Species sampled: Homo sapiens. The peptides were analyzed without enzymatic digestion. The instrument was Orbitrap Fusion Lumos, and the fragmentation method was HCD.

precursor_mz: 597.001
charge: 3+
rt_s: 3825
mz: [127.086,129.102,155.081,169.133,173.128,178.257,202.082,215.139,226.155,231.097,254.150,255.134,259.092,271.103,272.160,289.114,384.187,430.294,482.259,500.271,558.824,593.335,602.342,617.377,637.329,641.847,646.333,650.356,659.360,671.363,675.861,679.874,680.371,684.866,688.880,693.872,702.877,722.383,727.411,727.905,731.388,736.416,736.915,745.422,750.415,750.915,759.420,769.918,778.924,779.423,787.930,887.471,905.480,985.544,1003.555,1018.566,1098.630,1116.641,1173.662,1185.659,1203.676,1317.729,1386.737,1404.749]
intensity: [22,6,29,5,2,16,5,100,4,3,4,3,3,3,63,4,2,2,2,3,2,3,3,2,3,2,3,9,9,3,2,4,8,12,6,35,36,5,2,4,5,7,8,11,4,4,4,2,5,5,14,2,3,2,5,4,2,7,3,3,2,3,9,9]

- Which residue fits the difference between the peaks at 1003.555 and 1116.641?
  A residue mass of 113.084, that of leucine or isoleucine (L/I), matches the observed gap of 113.086.

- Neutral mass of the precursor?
  Evaluating 3 × (m/z − 1.00728) gives 1787.981 Da.

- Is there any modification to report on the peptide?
  Negative.

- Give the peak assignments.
  y2 +PV: 215.139
y3 +G: 272.160
b2 +EE: 259.092
b4 +KI: 500.271
b8: 1003.555
b9 +L: 1116.641
b9^2+: 558.824
b10 +S: 1203.676
b10^2+: 602.342
b11^2+ +N: 659.360
b12 +S: 1404.749
b12^2+: 702.877
b13^2+ +I: 759.420
b14^2+ +G: 787.930
y3-H2O: 254.150
b4-H2O: 482.259
b8-H2O: 985.544
b9-H2O: 1098.630
b10-H2O: 1185.659
b10-H2O^2+: 593.335
b11-H2O^2+: 650.356
b12-H2O: 1386.737
b12-H2O^2+: 693.872
b13-H2O^2+: 750.415
b14-H2O^2+: 778.924
b14-NH3^2+: 779.423
a2: 231.097
int(GP-CO): 127.086
int(GP): 155.081
int(SN): 202.082
int(SNS-H2O): 271.103
int(SNS): 289.114
b13-H2O^2+ 13C: 750.915

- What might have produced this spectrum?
  1. EEKILRYALSNSIGPV - 0.99